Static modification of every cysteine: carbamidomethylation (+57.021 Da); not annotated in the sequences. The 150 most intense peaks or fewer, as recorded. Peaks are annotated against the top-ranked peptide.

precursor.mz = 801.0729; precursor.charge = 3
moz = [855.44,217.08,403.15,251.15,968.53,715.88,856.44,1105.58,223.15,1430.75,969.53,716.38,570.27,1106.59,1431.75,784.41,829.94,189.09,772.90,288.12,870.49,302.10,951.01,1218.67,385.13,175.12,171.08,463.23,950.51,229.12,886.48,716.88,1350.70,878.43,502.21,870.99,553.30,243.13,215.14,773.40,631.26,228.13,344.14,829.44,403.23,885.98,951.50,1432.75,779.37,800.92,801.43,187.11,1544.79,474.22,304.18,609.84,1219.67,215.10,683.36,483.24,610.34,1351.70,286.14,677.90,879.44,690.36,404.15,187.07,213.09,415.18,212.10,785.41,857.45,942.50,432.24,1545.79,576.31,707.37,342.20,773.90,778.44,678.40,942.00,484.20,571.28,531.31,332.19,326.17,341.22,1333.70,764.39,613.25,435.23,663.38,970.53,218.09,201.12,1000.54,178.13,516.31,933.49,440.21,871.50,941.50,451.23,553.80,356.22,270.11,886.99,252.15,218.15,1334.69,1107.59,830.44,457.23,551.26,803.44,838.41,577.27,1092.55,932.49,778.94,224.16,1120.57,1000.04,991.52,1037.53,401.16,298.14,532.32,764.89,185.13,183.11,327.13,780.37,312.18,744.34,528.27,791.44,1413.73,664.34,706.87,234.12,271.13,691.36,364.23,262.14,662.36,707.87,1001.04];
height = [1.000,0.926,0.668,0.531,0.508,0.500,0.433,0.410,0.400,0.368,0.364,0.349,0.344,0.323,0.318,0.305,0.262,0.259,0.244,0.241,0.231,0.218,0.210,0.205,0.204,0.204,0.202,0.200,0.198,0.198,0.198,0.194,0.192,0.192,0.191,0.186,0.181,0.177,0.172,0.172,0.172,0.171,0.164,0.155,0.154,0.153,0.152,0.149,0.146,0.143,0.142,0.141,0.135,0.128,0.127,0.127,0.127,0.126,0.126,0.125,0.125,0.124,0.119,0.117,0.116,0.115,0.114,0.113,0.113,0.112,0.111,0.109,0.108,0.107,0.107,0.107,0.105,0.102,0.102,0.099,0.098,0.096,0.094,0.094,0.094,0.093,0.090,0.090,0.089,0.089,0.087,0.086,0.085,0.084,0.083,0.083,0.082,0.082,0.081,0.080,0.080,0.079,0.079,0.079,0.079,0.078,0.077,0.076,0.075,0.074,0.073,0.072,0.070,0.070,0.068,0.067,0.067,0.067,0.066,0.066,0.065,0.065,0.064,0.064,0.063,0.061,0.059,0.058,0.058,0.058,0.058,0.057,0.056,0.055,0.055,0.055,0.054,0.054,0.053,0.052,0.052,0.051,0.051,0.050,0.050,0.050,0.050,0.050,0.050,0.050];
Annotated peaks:
y1+	175.12
IS-H2O internal	183.11
IA internal	185.13
DA internal	187.07
DV-CO internal	187.11
a2+	189.09
IS internal	201.12
NP internal	212.10
PD internal	213.09
DV internal	215.10
TI internal	215.14
b2+	217.08
b2+ isotope	218.09
LH-CO internal	223.15
LH-CO internal isotope	224.16
LN internal	228.13
VE internal	229.12
EI internal	243.13
LH internal	251.15
LH internal isotope	252.15
b3-H2O+	270.11
ADV internal	286.14
b3+	288.12
DAD internal	302.10
y2+	312.18
PDL internal	326.17
NPD internal	327.13
ILN internal	341.22
VEI internal	342.20
DVE internal	344.14
EIL internal	356.22
LHI internal	364.23
b4-H2O+	385.13
DADV internal	401.16
b4+	403.15
b4+ isotope	404.15
ADVE internal	415.18
LNPD internal	440.21
DVEI internal	457.23
PDLH internal	463.23
a5+	474.22
y4+	483.24
b5-H2O+	484.20
b5+	502.21
y10++	553.30
y10++ isotope	553.80
y5+	570.27
y5+ isotope	571.28
PDLHI internal	576.31
y11++	609.84
y11++ isotope	610.34
b6-H2O+	613.25
b6+	631.26
y6+	683.36
y13-H2O++	706.87
y13-NH3++	707.37
y13-NH3++ isotope	707.87
y13++	715.88
y13++ isotope	716.38
y13++ 2nd isotope	716.88
b7+	744.34
y14-NH3++	764.39
y14-NH3++ isotope	764.89
y14++	772.90
y14++ isotope	773.40
y14++ 2nd isotope	773.90
y7+	784.41
y7+ isotope	785.41
y15++	829.44
y15++ isotope	829.94
y15++ 2nd isotope	830.44
y8-NH3+	838.41
y8+	855.44
y8+ isotope	856.44
y8+ 2nd isotope	857.45
y16++	885.98
y16++ isotope	886.48
y16++ 2nd isotope	886.99
y17-H2O++	941.50
y17-H2O++ isotope	942.00
y17-H2O++ 2nd isotope	942.50
y17++	950.51
y17++ isotope	951.01
y17++ 2nd isotope	951.50
y9+	968.53
y9+ isotope	969.53
y9+ 2nd isotope	970.53
y18-NH3++	991.52
y18++	1000.04
y18++ isotope	1000.54
y18++ 2nd isotope	1001.04
y10+	1105.58
y10+ isotope	1106.59
y10+ 2nd isotope	1107.59
y11+	1218.67
y11+ isotope	1219.67
y12+	1333.70
y13-NH3+	1413.73
y13+	1430.75
y13+ isotope	1431.75
y13+ 2nd isotope	1432.75
y14+	1544.79
y14+ isotope	1545.79
Proposed sequence: TDADVEILNPDLHIATISGNHR
Confidence: 99%
Stretches of unproven order: T1-D2, G19-N20

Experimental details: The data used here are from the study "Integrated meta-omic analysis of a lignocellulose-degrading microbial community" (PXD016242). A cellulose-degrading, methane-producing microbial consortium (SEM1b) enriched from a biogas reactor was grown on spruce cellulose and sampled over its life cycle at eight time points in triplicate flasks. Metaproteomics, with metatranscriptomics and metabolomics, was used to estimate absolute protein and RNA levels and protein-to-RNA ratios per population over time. The sample: organism: SEM1b microbial consortium (Ruminiclostridium thermocellum, Coprothermobacter proteolyticus, Methanothermobacter thermautotrophicus and others); material: cells from culture; medium: spruce cellulose medium; time: 13 h. Cleavage enzyme: trypsin. Fragment spectra were generated by HCD and measured on Q Exactive.